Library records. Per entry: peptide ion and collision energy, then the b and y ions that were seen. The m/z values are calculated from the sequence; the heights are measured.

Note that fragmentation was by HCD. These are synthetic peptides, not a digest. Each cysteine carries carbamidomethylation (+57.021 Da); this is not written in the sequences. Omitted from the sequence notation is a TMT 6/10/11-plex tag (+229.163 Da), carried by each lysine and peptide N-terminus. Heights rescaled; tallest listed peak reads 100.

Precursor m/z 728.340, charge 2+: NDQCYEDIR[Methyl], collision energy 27
189.135	7	y1
302.219	100	y2
344.213	3	b1
417.246	3	y3
459.240	11	b2
587.299	2	b3
747.329	3	b4
910.393	1	b5
997.441	6	y7
1039.435	3	b6
1112.468	2	y8
1154.462	58	b7
1267.546	3	b8

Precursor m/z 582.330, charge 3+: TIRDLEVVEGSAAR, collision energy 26
175.119	78	y1
246.156	4	y2
300.705	26	b3(2+)
331.218	4	b1
345.182	9	y7(2+)
358.219	100	b4(2+)
404.225	9	y4
414.761	22	b5(2+)
444.302	4	b2
461.247	83	y5
479.282	91	b6(2+)
528.816	52	b7(2+)
578.350	57	b8(2+)
590.289	61	y6
642.872	96	b9(2+)
671.382	17	b10(2+)
689.358	52	y7
714.898	30	b11(2+)
750.417	52	b12(2+)
785.936	57	b13(2+)
788.426	39	y8
917.469	9	y9
957.557	4	b6
1030.553	26	y10
1145.580	4	y11

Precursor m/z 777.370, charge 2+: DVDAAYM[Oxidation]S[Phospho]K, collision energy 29
345.197	29	b1
376.276	59	y1
444.266	23	b2
543.274	7	y2
559.292	100	b3
630.330	26	b4
701.367	34	b5
853.373	5	y4
864.430	20	b6
995.447	14	y6
1011.465	5	b7
1110.474	3	y7

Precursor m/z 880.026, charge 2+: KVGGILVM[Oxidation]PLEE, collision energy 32
148.060	1	y1
277.103	9	y2
390.187	4	y3
487.240	54	y4
513.857	48	b6(2+)
563.392	80	b7(2+)
587.428	10	b1
634.275	7	y5
636.909	100	b8(2+)
685.436	2	b9(2+)
686.497	6	b2
741.978	13	b10(2+)
743.518	3	b3
800.539	5	b4
806.499	7	b11(2+)
913.624	16	b5
1026.708	22	b6
1125.776	32	b7
1272.811	15	b8

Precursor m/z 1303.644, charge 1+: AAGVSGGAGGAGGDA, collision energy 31
301.207	40	b1
372.244	33	b2
429.266	54	b3
504.205	15	y7
528.334	100	b4
615.366	60	b5
672.388	30	b6
729.409	58	b7
800.446	79	b8
857.468	48	b9
914.489	54	b10
985.526	45	b11
1042.548	23	b12
1099.569	22	b13
1214.596	77	b14

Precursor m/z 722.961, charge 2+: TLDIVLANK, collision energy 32
331.218	36	b1
376.276	40	y1
444.302	19	b2
490.319	29	y2
559.329	100	b3
561.356	44	y3
672.413	55	b4
674.440	45	y4
771.481	46	b5
773.508	39	y5
884.565	30	b6
886.592	48	y6
955.603	14	b7
1001.619	18	y7
1069.646	9	b8
1114.703	17	y8